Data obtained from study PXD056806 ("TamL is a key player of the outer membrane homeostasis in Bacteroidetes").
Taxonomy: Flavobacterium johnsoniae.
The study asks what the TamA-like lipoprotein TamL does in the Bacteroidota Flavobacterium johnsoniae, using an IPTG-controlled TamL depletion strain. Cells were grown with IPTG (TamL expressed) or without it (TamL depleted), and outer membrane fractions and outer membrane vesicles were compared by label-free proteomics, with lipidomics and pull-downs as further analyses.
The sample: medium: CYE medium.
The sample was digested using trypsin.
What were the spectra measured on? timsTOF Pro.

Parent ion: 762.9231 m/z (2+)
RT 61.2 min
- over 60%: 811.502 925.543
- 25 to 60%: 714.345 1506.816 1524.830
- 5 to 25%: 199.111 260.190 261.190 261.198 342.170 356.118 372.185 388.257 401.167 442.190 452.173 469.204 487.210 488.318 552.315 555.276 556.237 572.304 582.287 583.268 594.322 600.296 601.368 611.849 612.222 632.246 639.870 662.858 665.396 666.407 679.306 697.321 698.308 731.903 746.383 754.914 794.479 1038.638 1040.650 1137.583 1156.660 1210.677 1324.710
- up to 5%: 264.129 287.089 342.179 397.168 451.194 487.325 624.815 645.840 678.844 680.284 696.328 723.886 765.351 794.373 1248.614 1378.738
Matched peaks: int(NVQ) = 342.179; b4 = 372.185; y3 = 388.257; b5-H2O = 469.204; b5 = 487.210; y4 = 487.325; int(PINVQ) = 552.315; a6 = 572.304; b6-H2O = 582.287; b6-NH3 = 583.268; b6 = 600.296; y5 = 601.368; y12 2+ = 662.858; int(PINVQI) = 665.396; b7-H2O = 696.328; b7-NH3 = 697.321; b7 = 714.345; b8-NH3 = 794.373; y7-NH3 = 794.479; y7 = 811.502; y8 = 925.543; y9 = 1038.638; b11 = 1137.583; y11 = 1210.677; b12-NH3 = 1248.614; y12 = 1324.710; b13 = 1378.738; precursor = 1524.830
Possible sequences:
* LSNGDLNPINVQIK	99%
Cleavages seen: 10 of 13 | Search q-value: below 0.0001 | Taxon: Flavobacterium johnsoniae | Precursor neutral mass: 1523.832 Da | Order not shown by the fragments: L1-S2, P8-I9, Q12-I13